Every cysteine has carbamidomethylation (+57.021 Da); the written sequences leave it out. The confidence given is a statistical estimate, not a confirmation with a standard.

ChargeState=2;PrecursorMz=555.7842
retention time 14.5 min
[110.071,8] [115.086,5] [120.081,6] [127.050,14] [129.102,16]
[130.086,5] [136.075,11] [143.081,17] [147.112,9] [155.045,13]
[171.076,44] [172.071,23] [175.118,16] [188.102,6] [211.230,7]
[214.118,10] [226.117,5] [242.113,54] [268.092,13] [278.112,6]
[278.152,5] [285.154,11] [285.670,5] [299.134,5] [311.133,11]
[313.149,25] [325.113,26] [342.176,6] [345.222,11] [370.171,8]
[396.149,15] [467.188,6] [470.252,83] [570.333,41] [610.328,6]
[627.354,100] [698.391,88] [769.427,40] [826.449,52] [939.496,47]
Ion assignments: y(1) at 175.118 | y(3) at 345.222 | y(5) at 570.333 | y(6) at 627.354 | y(7) at 698.391 | y(8) at 769.427 | y(9) at 826.449 | y(10) at 939.496 | y(10)++ at 470.252 | b(2) at 172.071 | y(6)-NH3 at 610.328 | b(2)-NH3 at 155.045 | b(3)-NH3 at 268.092 | b(4)-NH3 at 325.113 | b(5)-NH3 at 396.149 | b(6)-NH3 at 467.188 | internal-AA-CO at 115.086 | internal-AA at 143.081 | internal-P[+15.9949]G at 171.076 | internal-PQ at 226.117 | internal-P[+15.9949]GA at 242.113 | internal-P[+15.9949]GAA at 313.149 | internal-P[+15.9949]GAAG at 370.171
Interpretation: GNP[+15.9949]GAAGPQGLR [probable]
Mass error: -3.5 ppm | Intensity explained: 84% | Bonds covered: 8 of 11 | Order not shown by the fragments: G1-N2, P8-Q9, G10-L11

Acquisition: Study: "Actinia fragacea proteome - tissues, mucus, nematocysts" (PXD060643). Sample organism: Actinia fragacea. Experimental condition: extract: SDT buffer protein extract, trypsin digest. Protease for the digest: trypsin. The instrument was Q Exactive HF, and the fragmentation method was HCD.